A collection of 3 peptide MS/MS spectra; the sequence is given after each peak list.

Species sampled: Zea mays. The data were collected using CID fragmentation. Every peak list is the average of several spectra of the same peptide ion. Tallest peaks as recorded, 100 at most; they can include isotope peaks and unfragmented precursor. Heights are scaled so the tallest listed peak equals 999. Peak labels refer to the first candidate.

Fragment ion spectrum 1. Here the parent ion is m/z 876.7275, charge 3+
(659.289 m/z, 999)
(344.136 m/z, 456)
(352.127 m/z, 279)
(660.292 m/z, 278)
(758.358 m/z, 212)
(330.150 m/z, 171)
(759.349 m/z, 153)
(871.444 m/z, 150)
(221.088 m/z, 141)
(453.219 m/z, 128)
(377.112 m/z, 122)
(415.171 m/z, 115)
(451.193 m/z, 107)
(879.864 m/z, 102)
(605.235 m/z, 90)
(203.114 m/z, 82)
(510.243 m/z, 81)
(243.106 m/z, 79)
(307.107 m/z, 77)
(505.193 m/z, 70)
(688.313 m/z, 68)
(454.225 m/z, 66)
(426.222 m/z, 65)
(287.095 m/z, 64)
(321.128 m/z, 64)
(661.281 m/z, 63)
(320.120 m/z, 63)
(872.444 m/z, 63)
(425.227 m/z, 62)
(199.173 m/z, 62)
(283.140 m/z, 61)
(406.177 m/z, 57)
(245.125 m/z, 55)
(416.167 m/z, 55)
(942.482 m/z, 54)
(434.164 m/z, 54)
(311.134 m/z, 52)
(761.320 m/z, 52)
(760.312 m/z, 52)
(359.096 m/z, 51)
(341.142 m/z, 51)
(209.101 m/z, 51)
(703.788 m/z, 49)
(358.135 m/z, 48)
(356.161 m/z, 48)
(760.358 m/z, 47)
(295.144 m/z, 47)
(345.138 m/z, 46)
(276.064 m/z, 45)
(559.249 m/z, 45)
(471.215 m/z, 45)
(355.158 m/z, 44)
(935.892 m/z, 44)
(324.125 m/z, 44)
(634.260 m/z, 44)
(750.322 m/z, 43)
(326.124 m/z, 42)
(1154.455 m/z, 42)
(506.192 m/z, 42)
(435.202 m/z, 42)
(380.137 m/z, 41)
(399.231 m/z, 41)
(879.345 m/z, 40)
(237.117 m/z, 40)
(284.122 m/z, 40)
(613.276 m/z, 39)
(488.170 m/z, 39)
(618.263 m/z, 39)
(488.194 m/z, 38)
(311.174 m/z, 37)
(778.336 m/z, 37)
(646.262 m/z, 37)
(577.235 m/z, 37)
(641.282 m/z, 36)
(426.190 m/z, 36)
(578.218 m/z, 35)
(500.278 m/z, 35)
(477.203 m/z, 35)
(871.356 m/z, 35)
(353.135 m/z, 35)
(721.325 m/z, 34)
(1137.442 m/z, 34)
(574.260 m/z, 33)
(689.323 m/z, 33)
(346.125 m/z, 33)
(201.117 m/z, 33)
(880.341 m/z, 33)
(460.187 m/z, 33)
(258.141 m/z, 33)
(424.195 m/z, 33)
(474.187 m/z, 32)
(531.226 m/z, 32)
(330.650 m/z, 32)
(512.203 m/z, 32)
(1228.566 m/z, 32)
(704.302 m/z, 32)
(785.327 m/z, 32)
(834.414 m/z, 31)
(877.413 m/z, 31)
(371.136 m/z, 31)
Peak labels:
344.136,y3
415.171,y4
659.289,y6
330.150,y6^2+
758.358,y7
871.444,y8
942.482,y9
1228.566,y12
688.313,y13^2+
221.088,b2
352.127,b3
451.193,b4
778.336,b8
1154.455,b11
326.124,y3-H2O
605.235,b6-NH3
661.281,b7-H2O
761.320,b8-NH3
1137.442,b11-NH3
324.125,a3
201.117,internal TV
209.101,internal AH
243.106,internal GNA
245.125,internal PF
276.064,internal C[+57.0215]D
287.095,internal DGN
320.120,internal FDG
358.135,internal DGNA
359.096,internal C[+57.0215]DT-H2O
377.112,internal C[+57.0215]DT
434.164,internal FDGN
453.219,internal PFAH
510.243,internal PFAHG
330.650,y6^2+ iso1
345.138,y3 iso1
353.135,b3 iso1
416.167,y4 iso1
454.225,internal PFAH iso1
660.292,y6 iso1
759.349,y7 iso1
760.358,y7 iso2
872.444,y8 iso1
Leading candidate: GYMVGNGVC[+57.0215]DTVFDGNALVPFAHGM (very strong, 99%)
Cleavages seen: 13 of 24
Order not fixed by the main ion series: G1-Y2, G5-V8, C9-T11, D14-N16, P20-F21, H23-M25

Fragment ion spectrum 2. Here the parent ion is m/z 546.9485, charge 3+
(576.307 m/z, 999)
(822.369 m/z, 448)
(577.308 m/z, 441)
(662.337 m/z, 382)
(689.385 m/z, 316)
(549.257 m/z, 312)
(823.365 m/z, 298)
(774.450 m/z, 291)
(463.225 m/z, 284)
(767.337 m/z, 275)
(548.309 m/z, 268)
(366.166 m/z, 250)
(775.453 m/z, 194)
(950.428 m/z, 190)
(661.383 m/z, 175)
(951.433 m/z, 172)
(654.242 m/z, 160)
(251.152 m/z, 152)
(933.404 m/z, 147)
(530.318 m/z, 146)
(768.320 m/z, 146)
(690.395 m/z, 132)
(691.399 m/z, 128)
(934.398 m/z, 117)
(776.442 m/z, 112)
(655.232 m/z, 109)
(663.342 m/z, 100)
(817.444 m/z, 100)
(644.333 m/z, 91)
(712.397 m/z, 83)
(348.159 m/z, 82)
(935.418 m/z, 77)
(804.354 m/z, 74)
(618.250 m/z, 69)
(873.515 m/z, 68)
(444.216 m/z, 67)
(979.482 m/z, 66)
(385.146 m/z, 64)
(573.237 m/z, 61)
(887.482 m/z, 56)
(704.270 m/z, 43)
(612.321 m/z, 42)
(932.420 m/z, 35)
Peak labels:
549.257,y4
662.337,y5
822.369,y6
950.428,y7
251.152,b2
366.166,b3
463.225,b4
576.307,b5
689.385,b6
817.444,b7
444.216,y3-H2O
644.333,y5-H2O
804.354,y6-H2O
932.420,y7-H2O
933.404,y7-NH3
348.159,b3-H2O
548.309,a5
577.308,b5 iso1
663.342,y5 iso1
690.395,b6 iso1
823.365,y6 iso1
934.398,y7-NH3 iso1
951.433,y7 iso1
Leading candidate: HIDPLLQC[+57.0215]LSEWK (very strong, 99%)
Cleavages seen: 8 of 12
Order not fixed by the main ion series: H1-I2, S10-K13

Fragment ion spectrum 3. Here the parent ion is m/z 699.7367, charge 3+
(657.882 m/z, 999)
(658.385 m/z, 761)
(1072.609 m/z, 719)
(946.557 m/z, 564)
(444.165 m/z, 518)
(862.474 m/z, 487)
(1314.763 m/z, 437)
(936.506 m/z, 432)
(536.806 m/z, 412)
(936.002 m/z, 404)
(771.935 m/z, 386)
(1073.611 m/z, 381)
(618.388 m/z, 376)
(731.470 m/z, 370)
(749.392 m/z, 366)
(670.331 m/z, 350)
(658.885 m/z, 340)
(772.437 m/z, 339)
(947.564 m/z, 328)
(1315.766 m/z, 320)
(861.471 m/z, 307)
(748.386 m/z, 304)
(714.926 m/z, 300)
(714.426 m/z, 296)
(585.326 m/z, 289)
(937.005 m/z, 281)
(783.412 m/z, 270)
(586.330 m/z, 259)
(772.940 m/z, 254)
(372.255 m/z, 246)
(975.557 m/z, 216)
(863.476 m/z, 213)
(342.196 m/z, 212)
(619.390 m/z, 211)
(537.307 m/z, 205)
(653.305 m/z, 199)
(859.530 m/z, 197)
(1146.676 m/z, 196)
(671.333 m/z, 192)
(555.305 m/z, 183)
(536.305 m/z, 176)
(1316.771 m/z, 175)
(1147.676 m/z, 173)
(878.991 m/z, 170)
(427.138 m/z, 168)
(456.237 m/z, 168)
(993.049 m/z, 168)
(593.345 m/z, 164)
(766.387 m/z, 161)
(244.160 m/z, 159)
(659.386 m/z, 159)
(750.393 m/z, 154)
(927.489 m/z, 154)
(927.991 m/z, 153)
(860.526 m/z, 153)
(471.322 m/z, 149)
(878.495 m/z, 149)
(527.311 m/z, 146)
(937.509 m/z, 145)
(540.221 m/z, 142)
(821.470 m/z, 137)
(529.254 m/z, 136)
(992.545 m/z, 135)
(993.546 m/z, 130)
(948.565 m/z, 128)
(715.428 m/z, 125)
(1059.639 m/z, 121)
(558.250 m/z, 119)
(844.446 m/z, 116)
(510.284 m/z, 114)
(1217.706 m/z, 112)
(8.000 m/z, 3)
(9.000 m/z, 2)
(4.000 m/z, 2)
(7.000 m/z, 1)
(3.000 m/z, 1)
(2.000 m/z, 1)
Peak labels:
244.160,y2
372.255,y3
471.322,y4
618.388,y5
731.470,y6
859.530,y7
946.557,y8
1059.639,y9
1146.676,y10
1217.706,y11
1314.763,y12
657.882,y12^2+
714.426,y13^2+
771.935,y14^2+
821.470,y15^2+
878.495,y16^2+
936.002,y17^2+
992.545,y18^2+
342.196,b3
456.237,b4
555.305,b5
670.331,b6
783.412,b7
653.305,b6-NH3
766.387,b7-NH3
527.311,a5
444.165,internal DNVD
619.390,y5 iso1
658.385,y12^2+ iso1
658.885,y12^2+ iso2
659.386,y12^2+ iso3
671.333,b6 iso1
714.926,y13^2+ iso1
715.428,y13^2+ iso2
772.437,y14^2+ iso1
772.940,y14^2+ iso2
860.526,y7 iso1
878.991,y16^2+ iso1
936.506,y17^2+ iso1
937.005,y17^2+ iso2
937.509,y17^2+ iso3
947.564,y8 iso1
948.565,y8 iso2
993.049,y18^2+ iso1
993.546,y18^2+ iso2
1147.676,y10 iso1
1315.766,y12 iso1
1316.771,y12 iso2
Leading candidate: ILDNVDLPASISQLFVKPK (very strong, 99%)
Cleavages seen: 17 of 18
Order not fixed by the main ion series: P18-K19